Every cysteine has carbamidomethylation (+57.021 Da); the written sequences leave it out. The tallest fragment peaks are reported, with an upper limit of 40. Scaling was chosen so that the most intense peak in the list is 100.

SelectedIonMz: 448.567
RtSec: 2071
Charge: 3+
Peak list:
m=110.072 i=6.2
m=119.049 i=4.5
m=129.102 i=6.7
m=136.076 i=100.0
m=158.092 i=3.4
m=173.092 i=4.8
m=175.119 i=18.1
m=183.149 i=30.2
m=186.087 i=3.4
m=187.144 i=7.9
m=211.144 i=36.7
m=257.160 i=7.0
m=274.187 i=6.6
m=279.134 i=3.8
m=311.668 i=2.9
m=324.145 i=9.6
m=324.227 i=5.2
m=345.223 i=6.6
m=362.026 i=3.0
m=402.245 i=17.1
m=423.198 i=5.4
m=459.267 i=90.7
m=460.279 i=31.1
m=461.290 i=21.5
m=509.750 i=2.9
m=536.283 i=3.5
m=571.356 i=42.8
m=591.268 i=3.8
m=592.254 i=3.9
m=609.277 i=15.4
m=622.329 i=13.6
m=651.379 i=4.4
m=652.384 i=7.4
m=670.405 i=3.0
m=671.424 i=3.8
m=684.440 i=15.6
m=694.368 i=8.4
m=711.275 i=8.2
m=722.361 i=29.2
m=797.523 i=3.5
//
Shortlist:
  WHGLDLYGGAVR | secure
Molecular formula: C62H90N18O16
Theoretical neutral mass: 1342.6782 Da
Matched intensity: 58%
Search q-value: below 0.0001
Ion assignments: 110.072 imm(H); 136.076 imm(Y); 158.092 y1-NH3; 175.119 y1; 186.087 internal GGA; 257.160 y2-NH3; 274.187 y2; 311.668 y6++; 324.145 b2; 345.223 y3; 402.245 y4; 423.198 internal HGLD; 459.267 y5; 591.268 b5-H2O; 609.277 b5; 622.329 y6; 694.368 a6; 722.361 b6

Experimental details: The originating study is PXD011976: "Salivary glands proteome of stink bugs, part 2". Biological source: Nezara viridula. Experimental condition: material: salivary glands; sex and stage: mature female; extract: soluble protein extract, trypsin digest. Peptides were produced with trypsin as the protease. Run on Q Exactive Plus.